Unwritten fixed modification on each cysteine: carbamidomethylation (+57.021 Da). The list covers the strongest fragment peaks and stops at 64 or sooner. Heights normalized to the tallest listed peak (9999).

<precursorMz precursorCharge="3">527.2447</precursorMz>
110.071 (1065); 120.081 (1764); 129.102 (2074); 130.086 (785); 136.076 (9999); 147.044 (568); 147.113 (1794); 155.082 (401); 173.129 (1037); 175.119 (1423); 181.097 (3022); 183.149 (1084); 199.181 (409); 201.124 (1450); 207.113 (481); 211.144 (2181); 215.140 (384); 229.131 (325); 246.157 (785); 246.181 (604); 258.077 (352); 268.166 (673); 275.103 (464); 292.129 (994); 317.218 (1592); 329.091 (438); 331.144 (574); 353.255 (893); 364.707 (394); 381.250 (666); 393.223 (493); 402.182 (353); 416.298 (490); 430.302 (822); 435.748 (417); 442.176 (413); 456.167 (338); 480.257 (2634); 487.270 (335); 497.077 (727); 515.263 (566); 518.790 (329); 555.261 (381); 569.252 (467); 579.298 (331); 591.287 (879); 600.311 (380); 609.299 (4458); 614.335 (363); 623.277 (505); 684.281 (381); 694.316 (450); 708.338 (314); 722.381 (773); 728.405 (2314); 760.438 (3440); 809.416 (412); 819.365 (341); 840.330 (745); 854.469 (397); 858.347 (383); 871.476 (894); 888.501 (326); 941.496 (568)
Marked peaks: 110.07 H immonium | 120.08 F immonium | 175.12 y1 | 229.13 y2-17 | 246.16 y2 | 393.22 y3 | 456.17 b4 | 480.26 y4 | 569.25 b5 | 591.29 y5-18 | 609.30 y5 | 684.28 b6 | 722.38 y6 | 809.42 y7 | 840.33 b8-18 | 858.35 b8
What it could be: {"GM[Oxidation]HNLDSSIESFAR": 0.99}
PTMs: oxidation on M2
Elemental formula: C65H102N20O24S
Mass error: +1.7 ppm
Matched intensity: 26%
Backbone bonds with an ion: 10 of 13
Precursor neutral mass: 1578.712 Da

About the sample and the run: Protein digestion was performed with trypsin. Spectra were recorded on Orbitrap Exploris 480 using HCD fragmentation.